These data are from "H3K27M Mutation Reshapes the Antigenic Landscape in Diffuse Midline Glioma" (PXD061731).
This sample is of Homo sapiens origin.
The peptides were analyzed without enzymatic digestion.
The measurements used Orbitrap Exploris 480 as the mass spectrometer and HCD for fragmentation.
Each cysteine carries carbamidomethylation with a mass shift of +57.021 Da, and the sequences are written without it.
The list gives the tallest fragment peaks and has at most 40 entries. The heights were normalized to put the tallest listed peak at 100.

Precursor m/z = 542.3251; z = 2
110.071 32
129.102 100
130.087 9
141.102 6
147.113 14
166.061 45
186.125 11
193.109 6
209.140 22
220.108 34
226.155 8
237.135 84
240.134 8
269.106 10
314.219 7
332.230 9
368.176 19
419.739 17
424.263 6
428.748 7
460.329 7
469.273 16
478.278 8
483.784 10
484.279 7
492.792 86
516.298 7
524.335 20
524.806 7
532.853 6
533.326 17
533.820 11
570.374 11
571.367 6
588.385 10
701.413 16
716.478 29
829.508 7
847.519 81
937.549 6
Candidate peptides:
1. VHMKQKGKK | 99%
PTMs: none | Elemental formula: C47H86N16O11S | Theoretical neutral mass: 1082.6383 Da | Precursor error: -2.4 ppm | Bonds covered: 7 of 8 | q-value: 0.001 | Order not fixed by the main ion series: G7-K8
Labelled peaks:
* 147.113 = y1
* 332.230 = y3
* 460.329 = y4
* 588.385 = y5
* 716.478 = y6
* 847.519 = y7
* 424.263 = y7++
* 492.792 = y8++
* 237.135 = b2
* 368.176 = b3
* 937.549 = b8
* 469.273 = b8++
* 129.102 = y1-H2O
* 130.087 = y1-NH3
* 314.219 = y3-H2O
* 484.279 = y8-NH3++
* 209.140 = a2
* 533.326 = parent-H2O++
* 186.125 = internal KG
* 269.106 = internal HM
* 516.298 = internal MKQK
* 110.071 = imm(H)